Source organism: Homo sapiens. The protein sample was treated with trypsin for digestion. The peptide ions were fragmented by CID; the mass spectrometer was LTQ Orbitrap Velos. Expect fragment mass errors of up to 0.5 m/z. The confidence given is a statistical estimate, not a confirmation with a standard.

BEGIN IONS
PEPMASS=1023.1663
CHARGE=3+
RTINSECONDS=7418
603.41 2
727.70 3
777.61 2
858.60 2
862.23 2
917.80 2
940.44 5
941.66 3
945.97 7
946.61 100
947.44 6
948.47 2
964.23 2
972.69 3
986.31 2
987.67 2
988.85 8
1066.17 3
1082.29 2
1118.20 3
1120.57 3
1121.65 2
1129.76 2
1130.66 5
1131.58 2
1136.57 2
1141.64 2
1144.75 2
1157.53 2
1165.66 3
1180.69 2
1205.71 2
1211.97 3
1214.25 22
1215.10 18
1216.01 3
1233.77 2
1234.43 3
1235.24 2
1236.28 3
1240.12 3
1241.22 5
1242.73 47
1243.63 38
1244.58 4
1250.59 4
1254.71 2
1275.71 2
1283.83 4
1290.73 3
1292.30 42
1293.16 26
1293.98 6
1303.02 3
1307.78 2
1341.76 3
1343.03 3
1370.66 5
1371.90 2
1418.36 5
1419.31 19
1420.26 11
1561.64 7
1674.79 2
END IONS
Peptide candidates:
  C(+57.02)APGVVGPAEADIDFDIIR(+10.01)NDNDTFTVK(+8.01), 0.99
Modifications: carbamidomethylation on C1, a heavy SILAC label on R19 and a heavy SILAC label on K28; Formula: C120[13C]12H205N29[15N]6O46S; Theoretical neutral mass: 3066.4723 Da; Cleavages seen: 9 of 27; Source protein: Filamin-A (FLNA, P21333); Residues: 810-837; Protein's organism: Homo sapiens; Precursor neutral mass: 3066.477 Da
Peaks accounted for: 603.41 [y5] | 858.60 [y14++] | 946.61 [y26+++] | 972.69 [y16++] | 1165.66 [y20++] | 1214.25 [y21++] | 1242.73 [y22++] | 1292.30 [y23++] | 1341.76 [y24++]